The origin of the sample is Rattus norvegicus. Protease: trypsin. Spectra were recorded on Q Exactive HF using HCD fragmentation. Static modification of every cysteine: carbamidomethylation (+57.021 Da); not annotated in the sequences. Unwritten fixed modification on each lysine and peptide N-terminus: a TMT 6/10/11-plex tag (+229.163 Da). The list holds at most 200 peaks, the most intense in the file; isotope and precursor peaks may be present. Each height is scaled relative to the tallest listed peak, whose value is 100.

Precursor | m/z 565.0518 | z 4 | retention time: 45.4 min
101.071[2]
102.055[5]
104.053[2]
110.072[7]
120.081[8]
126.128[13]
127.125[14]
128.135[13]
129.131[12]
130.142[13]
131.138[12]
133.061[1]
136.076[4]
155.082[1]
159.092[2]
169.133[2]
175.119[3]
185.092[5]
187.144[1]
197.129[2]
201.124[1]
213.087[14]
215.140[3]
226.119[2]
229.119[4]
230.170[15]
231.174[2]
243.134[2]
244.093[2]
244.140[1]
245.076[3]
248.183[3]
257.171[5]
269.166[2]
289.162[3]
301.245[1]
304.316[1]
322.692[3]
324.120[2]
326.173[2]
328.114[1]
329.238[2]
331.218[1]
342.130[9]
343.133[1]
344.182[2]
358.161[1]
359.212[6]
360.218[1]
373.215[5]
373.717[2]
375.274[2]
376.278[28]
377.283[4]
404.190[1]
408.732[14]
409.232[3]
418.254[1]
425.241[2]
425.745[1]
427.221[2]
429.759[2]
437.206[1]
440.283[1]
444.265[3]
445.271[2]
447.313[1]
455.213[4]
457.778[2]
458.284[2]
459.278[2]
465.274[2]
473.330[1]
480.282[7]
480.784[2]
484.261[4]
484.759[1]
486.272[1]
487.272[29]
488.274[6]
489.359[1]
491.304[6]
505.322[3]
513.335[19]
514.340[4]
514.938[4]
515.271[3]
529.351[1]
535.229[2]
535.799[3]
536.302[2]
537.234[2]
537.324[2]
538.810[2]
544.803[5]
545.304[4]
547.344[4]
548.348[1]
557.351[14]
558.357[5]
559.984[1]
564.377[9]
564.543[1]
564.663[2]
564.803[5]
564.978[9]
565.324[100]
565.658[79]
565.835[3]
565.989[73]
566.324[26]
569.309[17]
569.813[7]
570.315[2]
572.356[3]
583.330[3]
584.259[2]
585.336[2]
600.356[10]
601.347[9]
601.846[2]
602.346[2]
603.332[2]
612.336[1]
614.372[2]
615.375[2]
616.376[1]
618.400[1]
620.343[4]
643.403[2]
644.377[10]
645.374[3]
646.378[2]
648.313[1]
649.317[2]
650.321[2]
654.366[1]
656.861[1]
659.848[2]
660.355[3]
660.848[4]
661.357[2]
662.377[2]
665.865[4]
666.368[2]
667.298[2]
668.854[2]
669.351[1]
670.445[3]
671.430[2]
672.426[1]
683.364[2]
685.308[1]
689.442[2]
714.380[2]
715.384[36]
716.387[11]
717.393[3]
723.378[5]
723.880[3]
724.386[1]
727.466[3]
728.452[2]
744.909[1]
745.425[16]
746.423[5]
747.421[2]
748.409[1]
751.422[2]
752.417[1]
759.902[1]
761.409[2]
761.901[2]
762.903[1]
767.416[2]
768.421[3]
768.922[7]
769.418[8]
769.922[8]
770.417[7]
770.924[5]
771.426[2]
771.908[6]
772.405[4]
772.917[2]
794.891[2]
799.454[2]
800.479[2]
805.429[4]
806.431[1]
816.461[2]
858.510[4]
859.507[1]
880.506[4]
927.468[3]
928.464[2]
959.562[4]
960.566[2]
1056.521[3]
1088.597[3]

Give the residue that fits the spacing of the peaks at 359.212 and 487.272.
Gap: 128.060 | Match: glutamine (Q) | Residue mass: 128.059

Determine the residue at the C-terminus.
Lysine, i.e. K.

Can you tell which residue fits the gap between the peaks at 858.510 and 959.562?
The gap amounts to 101.052; the matching residue is threonine (T) at residue mass 101.048.

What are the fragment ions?
y1 at 376.278; y2 at 513.335; y2 2+ at 257.171; y3 at 644.377; y3 2+ at 322.692; y4 at 745.425; y4 2+ at 373.215; y5 at 858.510; y5 2+ at 429.759; y6 at 959.562; y6 2+ at 480.282; y7 at 1088.597; y7 2+ at 544.803; y8 2+ at 601.347; y9 2+ at 665.865; y10 2+ at 723.378; y11 2+ at 771.908; y11 3+ at 514.938; b1 at 359.212; b2 at 487.272; b3 at 600.356; b4 at 715.384; b6 at 927.468; y7-H2O 2+ at 535.799; y9-H2O 2+ at 656.861; y10-H2O 2+ at 714.380; b3-NH3 at 583.330; a1 at 331.218; a2 at 459.278; a3 at 572.356; internal DP-CO at 185.092; internal TI-CO at 187.144; internal TI-H2O at 197.129; internal LD-CO at 201.124; internal DP at 213.087; internal TI at 215.140; internal LD at 229.119; internal EL at 243.134; internal DE at 245.076; internal PDE-H2O at 324.120; internal LDP at 326.173; internal DPD at 328.114; internal PDE at 342.130; internal LET at 344.182; internal DEL at 358.161; internal PDEL at 455.213; internal PDELE at 584.259; internal PDELET at 685.308; imm. Q at 101.071; imm. E at 102.055; imm. M at 104.053; imm. H at 110.072; cleaved tag at 230.170; reporter at 126.128; reporter at 127.125; reporter at 128.135; reporter at 129.131; reporter at 130.142; reporter at 131.138; cleaved tag M+1 at 231.174; internal PDE M+1 at 343.133; b1 M+1 at 360.218; y4 2+ M+1 at 373.717; y1 M+1 at 377.283; y6 2+ M+1 at 480.784; b2 M+1 at 488.274; y2 M+1 at 514.340; y11 3+ M+1 at 515.271; y7-H2O 2+ M+1 at 536.302; y7 2+ M+1 at 545.304; y8 2+ M+1 at 601.846; y8 2+ M+2 at 602.346; y9 2+ M+1 at 666.368; b4 M+1 at 716.387; b4 M+2 at 717.393; y10 2+ M+1 at 723.880; y10 2+ M+2 at 724.386; y4 M+1 at 746.423; y4 M+2 at 747.421; y11 2+ M+1 at 772.405; y5 M+1 at 859.507; b6 M+1 at 928.464; y6 M+1 at 960.566

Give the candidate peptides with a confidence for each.
EQLDPDELETITMHK
Certainty: 0.99

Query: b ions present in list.
b1, b2, b3, b4 and b6.

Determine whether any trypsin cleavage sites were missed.
Zero.